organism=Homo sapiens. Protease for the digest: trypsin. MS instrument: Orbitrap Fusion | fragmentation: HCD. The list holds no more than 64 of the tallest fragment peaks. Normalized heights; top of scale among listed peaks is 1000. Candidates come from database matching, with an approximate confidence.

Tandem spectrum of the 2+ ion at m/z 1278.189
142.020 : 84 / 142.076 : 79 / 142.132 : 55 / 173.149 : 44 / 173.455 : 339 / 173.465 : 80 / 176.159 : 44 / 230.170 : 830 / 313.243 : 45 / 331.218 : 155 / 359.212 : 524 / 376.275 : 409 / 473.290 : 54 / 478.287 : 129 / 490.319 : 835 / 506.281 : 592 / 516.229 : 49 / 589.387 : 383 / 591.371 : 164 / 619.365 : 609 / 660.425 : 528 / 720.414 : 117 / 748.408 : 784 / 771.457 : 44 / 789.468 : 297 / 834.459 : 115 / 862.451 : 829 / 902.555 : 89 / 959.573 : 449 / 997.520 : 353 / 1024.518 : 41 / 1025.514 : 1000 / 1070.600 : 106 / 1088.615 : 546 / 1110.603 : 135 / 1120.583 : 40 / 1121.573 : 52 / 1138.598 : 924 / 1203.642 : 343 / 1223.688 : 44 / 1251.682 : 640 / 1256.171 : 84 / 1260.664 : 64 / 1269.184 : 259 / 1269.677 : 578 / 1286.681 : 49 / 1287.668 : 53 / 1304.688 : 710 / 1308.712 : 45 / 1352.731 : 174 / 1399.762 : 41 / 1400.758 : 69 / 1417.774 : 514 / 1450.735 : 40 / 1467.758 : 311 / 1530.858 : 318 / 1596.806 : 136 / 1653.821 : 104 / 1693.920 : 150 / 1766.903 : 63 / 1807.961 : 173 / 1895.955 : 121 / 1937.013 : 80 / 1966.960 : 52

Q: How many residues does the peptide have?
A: It has 18 residues.

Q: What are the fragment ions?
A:
- y1 +K(tmt), 376.28
- y2 +N, 490.32
- y3 +V, 589.39
- y4 +A, 660.43
- y5 +E, 789.47
- y6 +L, 902.56
- y7 +G, 959.57
- y8 +E, 1088.62
- y9 +D, 1203.64
- y10 +T, 1304.69
- y11 +L, 1417.77
- y12 +L, 1530.86
- y13 +Y, 1693.92
- y14 +N, 1807.96
- y15 +E, 1937.01
- b1 +(tmt)-E, 359.21
- b2 +F, 506.28
- b3 +L, 619.37
- b4 +E, 748.41
- b5 +N, 862.45
- b6 +Y, 1025.51
- b7 +L, 1138.60
- b8 +L, 1251.68
- b9 +T, 1352.73
- b10 +D, 1467.76
- b11 +E, 1596.81
- b12 +G, 1653.82
- b13 +L, 1766.90
- b14 +E, 1895.96
- y2-17, 473.29
- y5-18, 771.46
- y8-18, 1070.60
- y10-18, 1286.68
- y10-17, 1287.67
- y11-18, 1399.76
- y11-17, 1400.76
- b7-18, 1120.58
- b7-17, 1121.57
- b10-17, 1450.74
- a1, 331.22
- a2, 478.29
- a3, 591.37
- a4, 720.41
- a5, 834.46
- a6, 997.52
- a7, 1110.60
- a8, 1223.69
- prec-18^2+, 1269.18
- prec-17^2+, 1269.68
- cleaved tag, 230.17

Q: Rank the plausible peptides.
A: (tmt)-EFLENYLLTDEGLEAVNK(tmt)
Reliability: 99%

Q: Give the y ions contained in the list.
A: y1, y2, y3, y4, y5, y6, y7, y8, y9, y10, y11, y12, y13, y14 and y15.

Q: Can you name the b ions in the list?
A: b1, b2, b3, b4, b5, b6, b7, b8, b9, b10, b11, b12, b13 and b14.

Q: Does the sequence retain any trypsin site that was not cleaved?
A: Missed cleavages: none.

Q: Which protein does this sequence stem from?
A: Maltose/maltodextrin-binding periplasmic protein (malE, P0AEX9, Escherichia coli), residues 304 to 321.